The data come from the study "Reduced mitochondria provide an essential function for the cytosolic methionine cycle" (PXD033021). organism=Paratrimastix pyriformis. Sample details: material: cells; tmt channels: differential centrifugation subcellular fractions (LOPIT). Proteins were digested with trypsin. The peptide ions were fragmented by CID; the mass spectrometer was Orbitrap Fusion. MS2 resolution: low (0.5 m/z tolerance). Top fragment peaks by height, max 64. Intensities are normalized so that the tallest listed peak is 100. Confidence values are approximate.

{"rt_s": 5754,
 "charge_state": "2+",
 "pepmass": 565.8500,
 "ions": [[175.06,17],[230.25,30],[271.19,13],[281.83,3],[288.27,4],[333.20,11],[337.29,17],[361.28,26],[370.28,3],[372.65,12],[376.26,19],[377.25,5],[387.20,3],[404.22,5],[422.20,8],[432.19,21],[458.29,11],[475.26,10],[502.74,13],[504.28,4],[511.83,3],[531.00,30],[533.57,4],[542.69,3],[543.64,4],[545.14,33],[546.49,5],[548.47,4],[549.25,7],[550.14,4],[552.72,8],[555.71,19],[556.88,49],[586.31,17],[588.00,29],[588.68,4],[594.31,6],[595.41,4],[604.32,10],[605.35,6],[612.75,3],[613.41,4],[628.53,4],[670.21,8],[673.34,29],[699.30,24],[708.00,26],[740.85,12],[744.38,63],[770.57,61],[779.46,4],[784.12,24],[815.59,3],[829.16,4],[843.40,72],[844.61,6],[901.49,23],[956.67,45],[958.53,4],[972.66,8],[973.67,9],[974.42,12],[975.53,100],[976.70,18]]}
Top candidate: [+229.1629]-MALQAVLR, near certain, 99%
PTMs: a TMT 6/10/11-plex tag on the N-terminus | Molecular formula: C47[13C]4H92N13[15N]O12S | Calculated monoisotopic mass: 1129.6844 Da | Precursor error: +0.9 ppm | Intensity explained: 48% | Bonds covered: 7 of 7 | From protein: T-complex protein 1 subunit gamma (PAPYR_254, A0ABQ8UV95) | Organism: Paratrimastix pyriformis | Stretches of unproven order: none
Peak assignments:
* 175.06 = y1
* 271.19 = y2-NH3
* 288.27 = y2
* 333.20 = a1
* 361.28 = b1
* 370.28 = y3-NH3
* 387.20 = y3
* 404.22 = a2
* 432.19 = b2
* 458.29 = y4
* 545.14 = b3
* 556.88 = precursor-H2O^2
* 586.31 = y5
* 673.34 = b4
* 699.30 = y6
* 744.38 = b5
* 770.57 = y7
* 843.40 = b6
* 956.67 = b7